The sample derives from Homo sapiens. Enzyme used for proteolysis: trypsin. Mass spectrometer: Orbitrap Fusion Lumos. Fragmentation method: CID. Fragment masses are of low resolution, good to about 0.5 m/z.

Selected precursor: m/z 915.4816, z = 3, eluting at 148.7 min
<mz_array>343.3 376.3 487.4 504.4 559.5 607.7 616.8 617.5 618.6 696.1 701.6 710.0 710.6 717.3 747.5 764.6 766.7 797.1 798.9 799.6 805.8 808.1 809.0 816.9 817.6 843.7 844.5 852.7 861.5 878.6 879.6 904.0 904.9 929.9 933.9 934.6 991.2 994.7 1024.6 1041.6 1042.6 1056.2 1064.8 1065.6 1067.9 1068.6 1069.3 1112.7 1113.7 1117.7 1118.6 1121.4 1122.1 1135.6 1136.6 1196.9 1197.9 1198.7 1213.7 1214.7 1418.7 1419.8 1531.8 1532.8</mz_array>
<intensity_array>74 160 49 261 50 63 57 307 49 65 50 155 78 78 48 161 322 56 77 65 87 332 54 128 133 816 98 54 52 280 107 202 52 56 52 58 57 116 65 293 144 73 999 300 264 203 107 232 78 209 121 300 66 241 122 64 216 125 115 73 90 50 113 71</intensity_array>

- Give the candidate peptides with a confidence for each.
  [+229.1629]-LPYNTSDDPWLTAYNFLQK[+229.1629]
ID confidence: very high
Not ruled out: none in contention

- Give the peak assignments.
  376.3 (y1), 504.4 (y2), 617.5 (y3), 764.6 (y4), 878.6 (y5), 1041.6 (y6), 1112.7 (y7), 1213.7 (y8), 805.8 (y11^2), 343.3 (b1), 1135.6 (b8), 1418.7 (b10), 710.0 (b10^2), 1531.8 (b11), 766.7 (b11^2), 816.9 (b12^2), 852.7 (b13^2), 933.9 (b14^2), 991.2 (b15^2), 1064.8 (b16^2), 1121.4 (b17^2), 487.4 (y2-NH3), 861.5 (y5-NH3), 1024.6 (y6-NH3), 808.1 (b12-H2O^2), 843.7 (b13-H2O^2), 618.6 (y3 13C), 879.6 (y5 13C), 1042.6 (y6 13C), 1113.7 (y7 13C), 1136.6 (b8 13C), 1419.8 (b10 13C), 1532.8 (b11 13C)

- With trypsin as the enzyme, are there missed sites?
  Missed sites: 0.

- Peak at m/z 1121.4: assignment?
  m/z 1121.4 = b17^2; the first 17 residues (LPYNTSDDPWLTAYNFL), charge 2+.

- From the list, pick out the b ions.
  b1, b8, b10, b11, b12, b13, b14, b15, b16 and b17.

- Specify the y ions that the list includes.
  y1, y2, y3, y4, y5, y6, y7, y8 and y11.